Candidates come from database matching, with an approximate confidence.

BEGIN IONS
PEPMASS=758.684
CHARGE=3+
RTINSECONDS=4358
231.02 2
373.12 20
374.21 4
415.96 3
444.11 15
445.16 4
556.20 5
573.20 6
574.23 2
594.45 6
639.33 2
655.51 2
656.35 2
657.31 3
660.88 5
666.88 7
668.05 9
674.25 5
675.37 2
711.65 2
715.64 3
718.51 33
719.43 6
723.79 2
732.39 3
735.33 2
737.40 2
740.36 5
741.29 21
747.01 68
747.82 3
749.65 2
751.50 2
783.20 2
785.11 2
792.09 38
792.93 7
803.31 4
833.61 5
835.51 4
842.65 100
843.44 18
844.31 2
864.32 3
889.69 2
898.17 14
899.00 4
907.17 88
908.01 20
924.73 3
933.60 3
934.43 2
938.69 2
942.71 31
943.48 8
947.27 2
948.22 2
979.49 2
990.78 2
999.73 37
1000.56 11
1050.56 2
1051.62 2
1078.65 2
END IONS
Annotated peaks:
- 737.40: y6
- 1050.56: y9
- 594.45: y10^2
- 668.05: y11^2
- 718.51: y12^2
- 792.09: y13^2
- 842.65: y14^2
- 907.17: y15^2
- 942.71: y16^2
- 999.73: y17^2
- 898.17: y15-18^2
- 373.12: b3-18
- 444.11: b4-18
- 573.20: b5-18
- 674.25: b6-18
- 675.37: b6-18 13C
Possible peptides:
#1 EFNAETFTFHAD[Methyl]IC[Carbamidomethyl]TLSEK, 55%
#2 EFNAETFTFHADIC[Carbamidomethyl]TLSE[Methyl]K, 20%
The fragments leave the site open.
Observed mass: 2273.030 Da

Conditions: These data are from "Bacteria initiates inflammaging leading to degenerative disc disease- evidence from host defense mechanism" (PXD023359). The sample was sourced from Homo sapiens. The protease used was trypsin. Data were collected with CID fragmentation on LTQ Orbitrap Velos. Fragment masses are of low resolution, good to about 0.5 m/z.